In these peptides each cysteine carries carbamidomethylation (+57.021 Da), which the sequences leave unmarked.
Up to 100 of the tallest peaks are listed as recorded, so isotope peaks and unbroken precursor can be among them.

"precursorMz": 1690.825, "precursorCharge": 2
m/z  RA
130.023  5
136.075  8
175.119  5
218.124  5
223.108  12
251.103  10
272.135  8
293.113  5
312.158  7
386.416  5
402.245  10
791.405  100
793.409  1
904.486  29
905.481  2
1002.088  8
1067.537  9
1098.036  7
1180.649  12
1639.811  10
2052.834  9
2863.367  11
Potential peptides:
  SYLESISTEELFQLANEMDLYLPYELNR	0.90
Intensity explained: 75%; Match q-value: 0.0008; Protein match: DUF4912 domain-containing protein (FUT82_06125, A0A0B7GQR7); Residues: 6-33; Observed mass: 3379.635 Da; Residues the ladder does not order: S1-Y2, L3-D19, P23-E25, L26-N27
Interpreted peaks:
ion	m/z
imm Y	136.075
y1	175.119
a2	223.108
b2	251.103
y2-NH3	272.135
internal YE	293.113
y3	402.245
y6	791.405
y7	904.486
y7 isotope	905.481
y8	1067.537
y9	1180.649

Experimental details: The proteins had been digested by trypsin. Mass spectrometer used: Q Exactive.